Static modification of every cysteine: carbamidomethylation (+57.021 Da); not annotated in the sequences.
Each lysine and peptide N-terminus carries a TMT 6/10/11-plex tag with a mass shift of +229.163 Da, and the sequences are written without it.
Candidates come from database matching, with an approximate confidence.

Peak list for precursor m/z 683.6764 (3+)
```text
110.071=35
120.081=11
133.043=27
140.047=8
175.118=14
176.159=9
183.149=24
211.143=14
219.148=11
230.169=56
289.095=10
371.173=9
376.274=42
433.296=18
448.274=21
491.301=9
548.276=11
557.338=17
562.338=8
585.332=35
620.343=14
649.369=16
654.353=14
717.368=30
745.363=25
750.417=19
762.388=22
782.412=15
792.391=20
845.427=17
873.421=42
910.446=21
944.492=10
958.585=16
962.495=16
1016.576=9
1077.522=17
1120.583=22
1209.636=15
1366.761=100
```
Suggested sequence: AFHCQVDGLGDEDK [99%]
Molecular formula: C82[13C]8H139N21[15N]2O29S; Mass error: +1.7 ppm; Intensity explained: 53%; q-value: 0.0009; From protein: Spectrin beta chain (NEMVEDRAFT_v1g165235, A7S1C0); Protein positions: 775-788; Organism: Nematostella vectensis; Stretches of unproven order: A1-F2, G8-L9, G10-D11
Peak identities: imm(H) (110.07); imm(F) (120.08); imm(C(cam)) (133.04); cleaved tag (230.17); int(CQ) (289.10); y1 (376.27); b2 (448.27); y2 (491.30); a3 (557.34); b3 (585.33); y3 (620.34); a4 (717.37); b4 (745.36); y5 (792.39); a5 (845.43); b5 (873.42); y7-H2O (944.49); y7 (962.50); y8 (1077.52)

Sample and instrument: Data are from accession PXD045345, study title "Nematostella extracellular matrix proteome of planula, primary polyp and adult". Taxonomy: Nematostella vectensis. Recorded for this sample: material: decellularized mesoglea (extracellular matrix). Proteolytic enzyme: trypsin. What were the spectra measured on? Q Exactive.